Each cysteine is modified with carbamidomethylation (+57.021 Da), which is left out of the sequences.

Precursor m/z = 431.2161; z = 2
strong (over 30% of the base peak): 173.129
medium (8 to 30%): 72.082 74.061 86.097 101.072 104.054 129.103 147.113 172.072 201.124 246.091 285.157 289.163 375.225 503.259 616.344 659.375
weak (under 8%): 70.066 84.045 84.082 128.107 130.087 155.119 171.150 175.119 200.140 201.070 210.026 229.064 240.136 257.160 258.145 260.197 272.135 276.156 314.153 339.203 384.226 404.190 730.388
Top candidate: MNIVDNR - almost certain, 99%
Error: +0.2 ppm; Share of listed intensity explained: 33%; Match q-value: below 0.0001; Source protein: Septin-type G domain-containing protein (FUG_LOCUS541750, A0A4U9EYT7); Precursor neutral mass: 860.418 Da
Annotation: 72.082 immonium V | 86.097 immonium L/I | 104.054 immonium M | 175.119 y1 | 229.064 b2-NH3 | 246.091 b2 | 272.135 y2-NH3 | 289.163 y2 | 404.190 y3 | 503.259 y4 | 616.344 y5 | 730.388 y6

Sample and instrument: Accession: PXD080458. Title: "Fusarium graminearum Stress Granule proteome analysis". Origin (species): Fusarium graminearum. Conditions of this sample: extract: stress granule-enriched fraction. Protease for the digest: trypsin. Instrument = Q Exactive.